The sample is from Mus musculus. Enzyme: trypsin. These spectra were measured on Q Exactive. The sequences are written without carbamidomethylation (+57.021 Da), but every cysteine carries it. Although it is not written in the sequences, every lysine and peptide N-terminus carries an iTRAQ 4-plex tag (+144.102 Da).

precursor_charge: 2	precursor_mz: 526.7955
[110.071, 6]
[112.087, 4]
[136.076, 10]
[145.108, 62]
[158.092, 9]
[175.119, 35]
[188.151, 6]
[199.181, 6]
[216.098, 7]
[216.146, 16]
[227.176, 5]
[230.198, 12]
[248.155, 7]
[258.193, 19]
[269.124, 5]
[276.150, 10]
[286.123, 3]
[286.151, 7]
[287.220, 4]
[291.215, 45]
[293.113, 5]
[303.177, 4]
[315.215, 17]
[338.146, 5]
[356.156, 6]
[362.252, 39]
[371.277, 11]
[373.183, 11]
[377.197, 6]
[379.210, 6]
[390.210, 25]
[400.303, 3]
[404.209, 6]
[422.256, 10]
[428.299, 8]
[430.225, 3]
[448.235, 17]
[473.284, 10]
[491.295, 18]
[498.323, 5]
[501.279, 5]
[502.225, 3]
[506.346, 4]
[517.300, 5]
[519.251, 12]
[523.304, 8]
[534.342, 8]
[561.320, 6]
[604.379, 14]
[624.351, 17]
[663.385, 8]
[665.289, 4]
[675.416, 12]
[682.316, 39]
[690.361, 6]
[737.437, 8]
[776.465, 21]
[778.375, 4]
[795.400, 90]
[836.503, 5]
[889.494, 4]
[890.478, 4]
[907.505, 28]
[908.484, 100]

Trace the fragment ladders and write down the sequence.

The precursor, m/z 526.7955 with charge state 2+, has neutral mass 1051.576 Da.

y ladder (C-terminus first), start = water + proton (19.018):
y1 175.119: +156.101 = R
y2 303.177: +128.058 = Q
y3 390.210: +87.033 = S
y4 519.251: +129.041 = E
y5 682.316: +163.065 = Y
y6 795.400: +113.084 = L/I
Remainder from the last y ion to MH+: 257.18 = L/I with the terminal +144.10

b ions in order from the N-terminus, measured from a proton (1.007):
b1 258.193: +257.186 = L/I with the terminal +144.10
b2 371.277: +113.084 = L/I
b3 534.342: +163.065 = Y
b4 663.385: +129.043 = E
How far from the last b ion to MH+ minus water? 371.19 = residues left unassigned

Calculated mass 1051.578 Da; matched peptide ILYESQR. The ladders do not distinguish L from I.

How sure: high
Annotated peaks:
112.09	imm R-NH3
136.08	imm Y
145.11	tag ion
158.09	y1-NH3
175.12	y1
230.20	a1
258.19	b1
286.15	y2-NH3
303.18	y2
371.28	b2
373.18	y3-NH3
390.21	y3
502.23	y4-NH3
506.35	a3
519.25	y4
534.34	b3
663.39	b4
665.29	y5-NH3
682.32	y5
778.38	y6-NH3
795.40	y6